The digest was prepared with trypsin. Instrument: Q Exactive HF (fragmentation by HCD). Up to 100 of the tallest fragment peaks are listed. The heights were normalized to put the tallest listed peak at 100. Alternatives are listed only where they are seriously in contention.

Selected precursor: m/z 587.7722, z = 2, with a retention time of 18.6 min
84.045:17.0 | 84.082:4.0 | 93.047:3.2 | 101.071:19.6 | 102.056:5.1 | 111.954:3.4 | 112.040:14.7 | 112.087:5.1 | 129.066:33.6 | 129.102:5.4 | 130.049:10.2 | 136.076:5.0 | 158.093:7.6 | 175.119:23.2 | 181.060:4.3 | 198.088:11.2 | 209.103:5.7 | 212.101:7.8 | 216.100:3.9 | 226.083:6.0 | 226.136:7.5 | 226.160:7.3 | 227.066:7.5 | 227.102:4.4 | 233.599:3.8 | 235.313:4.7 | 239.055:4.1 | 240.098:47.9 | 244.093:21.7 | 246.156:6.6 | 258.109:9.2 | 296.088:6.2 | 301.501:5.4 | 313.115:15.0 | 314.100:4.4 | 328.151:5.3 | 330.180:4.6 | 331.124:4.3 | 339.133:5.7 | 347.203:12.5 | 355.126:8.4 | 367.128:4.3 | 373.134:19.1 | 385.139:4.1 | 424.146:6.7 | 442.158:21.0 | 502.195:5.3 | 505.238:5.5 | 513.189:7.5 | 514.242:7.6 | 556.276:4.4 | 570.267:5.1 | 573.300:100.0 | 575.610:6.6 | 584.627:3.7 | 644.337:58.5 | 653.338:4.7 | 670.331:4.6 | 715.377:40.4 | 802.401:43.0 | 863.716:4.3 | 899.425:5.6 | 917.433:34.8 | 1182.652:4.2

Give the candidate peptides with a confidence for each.
[Acetyl]-SQDSAAPETAR
Assignment confidence: very strong, 99%

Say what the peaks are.
y5 = 573.300, y6 = 644.337, b2-H2O = 240.098, y8 = 802.401, y7 = 715.377, y9 = 917.433, y1 = 175.119, internal-QD = 244.093, b4-H2O = 442.158, imm(Q) = 101.071, b3 = 373.134, imm(E-H2O) = 84.045, internal-QDS-H2O = 313.115, y3 = 347.203, b1 = 130.049, b2 = 258.109, b3-H2O = 355.126, y1-NH3 = 158.093, y10-H2O 2+ = 514.242, b5-H2O = 513.189, y2 = 246.156, y9-H2O = 899.425, internal-PET = 328.151, imm(R-NH3) = 112.087, a1 = 102.056, y3-NH3 = 330.180, internal-PE = 227.102, y5-NH3 = 556.276, internal-QDS = 331.124, internal-QD-CO = 216.100

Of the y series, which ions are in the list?
y1, y2, y3, y5, y6, y7, y8 and y9.